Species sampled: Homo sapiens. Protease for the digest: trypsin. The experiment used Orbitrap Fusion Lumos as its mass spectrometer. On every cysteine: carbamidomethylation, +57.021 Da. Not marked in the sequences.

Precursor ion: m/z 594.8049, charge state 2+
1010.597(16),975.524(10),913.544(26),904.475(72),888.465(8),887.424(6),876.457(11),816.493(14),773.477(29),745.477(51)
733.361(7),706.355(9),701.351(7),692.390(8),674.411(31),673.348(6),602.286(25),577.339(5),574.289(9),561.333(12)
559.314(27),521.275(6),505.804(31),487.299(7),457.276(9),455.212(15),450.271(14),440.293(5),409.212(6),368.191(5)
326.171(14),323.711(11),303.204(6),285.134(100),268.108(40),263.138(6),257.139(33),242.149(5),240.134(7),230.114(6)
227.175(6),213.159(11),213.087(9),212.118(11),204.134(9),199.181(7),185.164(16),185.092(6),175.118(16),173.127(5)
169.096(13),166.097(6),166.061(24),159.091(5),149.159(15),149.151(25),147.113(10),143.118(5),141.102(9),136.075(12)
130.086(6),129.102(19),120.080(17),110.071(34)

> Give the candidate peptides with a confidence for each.
1. FHPDLEFVGK | 99%

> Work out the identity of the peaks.
147.11 (y(1)), 204.13 (y(2)), 303.20 (y(3)), 450.27 (y(4)), 692.39 (y(6)), 904.48 (y(8)), 521.28 (y(9)++), 285.13 (b(2)), 129.10 (y(1)-H2O), 130.09 (y(1)-NH3), 257.14 (a(2)), 326.17 (PDL internal), 455.21 (PDLE internal), 701.35 (PDLEFV internal), 110.07 (Imm-H), 120.08 (Imm-F)

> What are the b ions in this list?
b2.

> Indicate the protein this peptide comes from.
Acyl-CoA 6-desaturase (FADS2, O95864), residues 75 to 84.

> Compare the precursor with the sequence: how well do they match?
With a calculated m/z of 594.8060, the error comes to -1.9 ppm.